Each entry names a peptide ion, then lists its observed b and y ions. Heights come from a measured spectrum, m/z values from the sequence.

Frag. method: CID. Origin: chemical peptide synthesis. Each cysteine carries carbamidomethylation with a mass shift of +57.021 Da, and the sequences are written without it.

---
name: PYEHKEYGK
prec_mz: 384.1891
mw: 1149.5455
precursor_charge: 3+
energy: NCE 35
mz: [147.113, 184.102, 204.134, 261.123, 264.116, 312.671, 328.164, 367.198, 390.166, 392.685, 445.722, 474.217, 496.240, 502.727, 527.225, 527.254, 624.335, 655.320, 761.394, 784.362, 890.437]
rel_int: [9, 1, 7, 20, 8, 22, 37, 61, 13, 7, 37, 21, 31, 27, 100, 100, 11, 1, 3, 1, 1]
label: ["y1", "y3^2", "y2", "b2", "b4^2", "y5^2", "b5^2", "y3", "b3", "b6^2", "y7^2", "b7^2", "y4", "b8^2", "b4", "y8^2", "y5", "b5", "y6", "b6", "y7"]

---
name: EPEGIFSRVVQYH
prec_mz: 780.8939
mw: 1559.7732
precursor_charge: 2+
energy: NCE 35
mz: [227.103, 319.140, 356.145, 401.222, 413.167, 447.199, 508.264, 518.272, 526.251, 546.267, 557.798, 574.814, 603.325, 621.828, 645.336, 667.846, 673.319, 703.359, 716.373, 760.351, 801.437, 888.469, 916.452, 1015.521, 1035.537, 1114.589, 1148.621, 1205.643, 1242.648, 1334.685, 1405.711, 1431.738]
rel_int: [1, 36, 2, 1, 1, 14, 12, 2, 6, 11, 4, 2, 37, 7, 9, 14, 7, 12, 100, 3, 9, 16, 5, 12, 35, 41, 3, 6, 46, 3, 53, 1]
label: ["b2", "y2", "b3", "y6^2", "b4", "y3", "b9^2", "y8^2", "b5", "y4", "b10^2", "y9^2", "y10^2", "b11^2", "y5", "y11^2", "b6", "b12^2", "y12^2", "b7", "y6", "y7", "b8", "b9", "y8", "b10", "y9", "y10", "b11", "y11", "b12", "y12"]

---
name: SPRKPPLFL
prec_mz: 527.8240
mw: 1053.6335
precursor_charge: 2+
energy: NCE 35
mz: [185.092, 235.148, 279.170, 283.674, 332.200, 341.193, 388.742, 392.254, 435.782, 462.277, 469.288, 484.308, 489.307, 566.341, 586.360, 663.394, 714.455, 776.478, 870.556, 923.546, 967.609]
rel_int: [1, 1, 11, 3, 2, 4, 48, 1, 3, 100, 15, 3, 4, 2, 13, 3, 4, 18, 1, 1, 1]
label: ["b2", "b4^2", "y2", "b5^2", "b6^2", "b3", "b7^2", "y3", "y7^2", "b8^2", "b4", "y8^2", "y4", "b5", "y5", "b6", "y6", "b7", "y7", "b8", "y8"]

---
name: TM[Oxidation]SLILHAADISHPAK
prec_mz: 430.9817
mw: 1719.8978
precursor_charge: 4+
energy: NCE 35
mz: [147.113, 158.105, 218.131, 218.150, 226.634, 249.090, 270.150, 280.152, 315.203, 326.692, 336.122, 349.517, 384.206, 387.212, 406.720, 419.725, 424.907, 442.239, 449.206, 452.262, 455.243, 462.602, 469.575, 477.758, 491.612, 523.773, 525.605, 535.271, 539.294, 540.624, 562.291, 580.315, 591.813, 635.329, 636.857, 652.378, 675.375, 693.399, 703.858, 736.915, 767.405, 812.433, 838.442, 883.471, 909.479, 954.508, 1046.538, 1069.535]
rel_int: [2, 1, 1, 1, 4, 10, 2, 1, 18, 26, 1, 15, 3, 4, 15, 5, 8, 3, 1, 5, 17, 9, 10, 1, 100, 19, 7, 25, 7, 13, 3, 19, 1, 2, 42, 2, 1, 3, 1, 1, 2, 1, 1, 1, 1, 1, 1, 1]
label: ["y1", "y3^2", "y6^3", "y2", "y4^2", "b2", "y5^2", "y8^3", "y3", "y6^2", "b3", "y10^3", "y7^2", "y11^3", "b7^2", "y8^2", "y12^3", "b8^2", "b4", "y4", "y9^2", "y13^3", "b13^3", "b9^2", "y14^3", "y10^2", "b15^3", "b10^2", "y5", "y15^3", "b5", "y11^2", "b11^2", "b12^2", "y12^2", "y6", "b6", "y13^2", "b13^2", "y14^2", "y7", "b7", "y8", "b8", "y9", "b9", "y10", "b10"]